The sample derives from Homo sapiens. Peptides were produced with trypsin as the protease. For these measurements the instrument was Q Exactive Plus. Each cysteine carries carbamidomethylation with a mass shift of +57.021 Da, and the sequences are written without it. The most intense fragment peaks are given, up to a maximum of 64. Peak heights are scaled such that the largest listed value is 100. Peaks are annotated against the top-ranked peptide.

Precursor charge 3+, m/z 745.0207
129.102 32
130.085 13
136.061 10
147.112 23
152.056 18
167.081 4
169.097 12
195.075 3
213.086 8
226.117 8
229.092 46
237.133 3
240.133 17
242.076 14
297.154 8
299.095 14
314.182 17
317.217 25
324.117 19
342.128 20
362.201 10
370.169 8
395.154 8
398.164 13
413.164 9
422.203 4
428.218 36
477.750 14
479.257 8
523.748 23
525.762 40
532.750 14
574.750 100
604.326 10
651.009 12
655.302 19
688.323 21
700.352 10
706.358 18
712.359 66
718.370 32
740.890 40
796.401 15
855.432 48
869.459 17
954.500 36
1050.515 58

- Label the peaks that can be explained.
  {"147.112": "y1 +K", "317.217": "y3 +GI", "604.326": "y6 +ATD", "718.370": "y7 +N", "855.432": "y8 +H", "428.218": "y8^2", "954.500": "y9 +V", "477.750": "y9^2", "740.890": "y14^2", "869.459": "y16^2 +KE", "651.009": "y19^3 +GGV", "129.102": "y1-H2O", "130.085": "y1-NH3", "700.352": "y7-H2O", "796.401": "y15-H2O^2", "242.076": "b3-H3PO4", "299.095": "b4-H3PO4", "398.164": "b5-H3PO4", "655.302": "b7-H3PO4", "712.359": "prec-H3PO4^3", "226.117": "int. PQ", "237.133": "int. VH"}

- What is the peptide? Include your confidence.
  S[Phospho]DGGVKEPQTTVVHNATDGIK (99%)